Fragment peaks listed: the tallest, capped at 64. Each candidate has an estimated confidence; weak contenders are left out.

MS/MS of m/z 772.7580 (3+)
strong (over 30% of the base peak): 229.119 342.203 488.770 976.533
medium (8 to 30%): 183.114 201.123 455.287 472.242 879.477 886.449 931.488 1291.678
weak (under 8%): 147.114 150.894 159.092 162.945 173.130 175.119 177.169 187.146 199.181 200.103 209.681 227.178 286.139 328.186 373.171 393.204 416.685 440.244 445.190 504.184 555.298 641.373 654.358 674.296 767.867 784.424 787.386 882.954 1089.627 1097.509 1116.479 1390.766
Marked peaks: 175.119 [y(1)], 555.298 [y(5)], 879.477 [y(9)], 440.244 [y(9)(2+)], 976.533 [y(10)], 488.770 [y(10)(2+)], 1089.627 [y(11)], 1291.678 [y(13)], 931.488 [y(19)(2+)], 229.119 [b(2)], 342.203 [b(3)], 455.287 [b(4)], 201.123 [a(2)], 199.181 [int IL-CO], 227.178 [int IL], 286.139 [int GDI], 328.186 [int DIV], 373.171 [int SGDI]
First choice: DILIVSGDIVSDIPPGAVAATHR
Match probability: 0.99
Bonds covered: 9 of 22
Neutral mass: 2315.252 Da
Order not shown by the fragments: D1-I2, V5-V10, S11-D12, P15-V18, A19-H22

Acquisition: The specimen is from Arabidopsis thaliana. Protein cleavage by trypsin.